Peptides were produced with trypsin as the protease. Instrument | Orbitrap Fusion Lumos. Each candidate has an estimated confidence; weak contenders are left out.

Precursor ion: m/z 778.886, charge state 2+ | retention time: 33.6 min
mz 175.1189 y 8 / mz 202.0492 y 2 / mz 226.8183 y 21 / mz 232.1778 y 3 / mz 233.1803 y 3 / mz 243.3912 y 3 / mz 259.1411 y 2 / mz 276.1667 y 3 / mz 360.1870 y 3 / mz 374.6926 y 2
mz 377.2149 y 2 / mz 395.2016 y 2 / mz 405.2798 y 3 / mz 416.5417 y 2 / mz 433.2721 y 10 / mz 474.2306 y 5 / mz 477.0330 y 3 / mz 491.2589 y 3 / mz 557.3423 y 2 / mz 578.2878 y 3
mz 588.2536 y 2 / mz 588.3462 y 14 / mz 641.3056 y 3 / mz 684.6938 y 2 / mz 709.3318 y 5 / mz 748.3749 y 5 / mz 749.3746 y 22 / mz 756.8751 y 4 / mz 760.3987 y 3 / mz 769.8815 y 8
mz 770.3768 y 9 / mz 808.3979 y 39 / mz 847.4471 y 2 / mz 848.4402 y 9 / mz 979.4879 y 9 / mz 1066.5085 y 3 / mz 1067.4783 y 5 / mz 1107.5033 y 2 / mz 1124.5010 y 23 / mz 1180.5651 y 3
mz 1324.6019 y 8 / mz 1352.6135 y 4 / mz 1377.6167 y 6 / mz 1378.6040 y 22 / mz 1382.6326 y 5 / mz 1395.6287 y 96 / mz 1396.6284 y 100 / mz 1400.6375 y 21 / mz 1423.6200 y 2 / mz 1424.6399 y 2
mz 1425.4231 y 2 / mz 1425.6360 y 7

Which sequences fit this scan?
(+304.21)-QGGSDVMSNTTR
Confidence in the match: 99%

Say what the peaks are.
175.1189 y1, 276.1667 y2, 377.2149 y3, 491.2589 y4, 578.2878 y5, 709.3318 y6, 808.3979 y7, 1067.4783 y10, 1124.5010 y11, 433.2721 b1, 749.3746 b5, 848.4402 b6, 979.4879 b7, 1066.5085 b8, 1180.5651 b9, 259.1411 y2-NH3, 360.1870 y3-NH3, 474.2306 y4-NH3, 405.2798 a1, 769.8815 p-H2O++, 770.3768 p-NH3++

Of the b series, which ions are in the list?
b1, b5, b6, b7, b8 and b9.

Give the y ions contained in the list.
y1, y2, y3, y4, y5, y6, y7, y10 and y11.

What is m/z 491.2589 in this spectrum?
At m/z 491.2589: y4, corresponding to the last 4 residues (NTTR), charge 1+.

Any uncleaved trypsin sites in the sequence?
No missed sites.